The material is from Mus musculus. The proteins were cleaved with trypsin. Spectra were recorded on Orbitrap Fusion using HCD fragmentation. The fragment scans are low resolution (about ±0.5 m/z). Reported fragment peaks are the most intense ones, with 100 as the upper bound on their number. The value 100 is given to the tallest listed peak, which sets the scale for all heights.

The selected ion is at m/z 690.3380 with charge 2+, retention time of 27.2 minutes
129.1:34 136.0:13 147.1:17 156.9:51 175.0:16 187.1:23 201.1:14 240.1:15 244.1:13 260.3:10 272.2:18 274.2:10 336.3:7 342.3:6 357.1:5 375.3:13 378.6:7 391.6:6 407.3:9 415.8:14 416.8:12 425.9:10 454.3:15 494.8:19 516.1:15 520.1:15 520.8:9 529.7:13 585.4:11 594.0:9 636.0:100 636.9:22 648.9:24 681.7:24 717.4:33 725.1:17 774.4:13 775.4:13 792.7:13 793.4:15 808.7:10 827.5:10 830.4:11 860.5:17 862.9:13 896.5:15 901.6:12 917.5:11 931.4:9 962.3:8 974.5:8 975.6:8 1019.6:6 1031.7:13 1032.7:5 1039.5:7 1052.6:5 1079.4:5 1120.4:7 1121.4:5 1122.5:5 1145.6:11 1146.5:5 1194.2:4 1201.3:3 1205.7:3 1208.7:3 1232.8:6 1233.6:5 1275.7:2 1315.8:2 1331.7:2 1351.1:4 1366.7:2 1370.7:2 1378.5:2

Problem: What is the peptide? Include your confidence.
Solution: KEFDSPETADLK - almost certain

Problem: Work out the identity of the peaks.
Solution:
129.1,y1-H2O
147.1,y1
240.1,b2-H2O
260.3,y2
357.1,y3-H2O
375.3,y3
520.1,b4
860.5,y8
917.5,b8-NH3
975.6,y9
1120.4,b10
1121.4,b10 isotope
1122.5,y10
1205.7,a11

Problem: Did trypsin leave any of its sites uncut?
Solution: The missed-cleavage count is 1, with no cut after K1.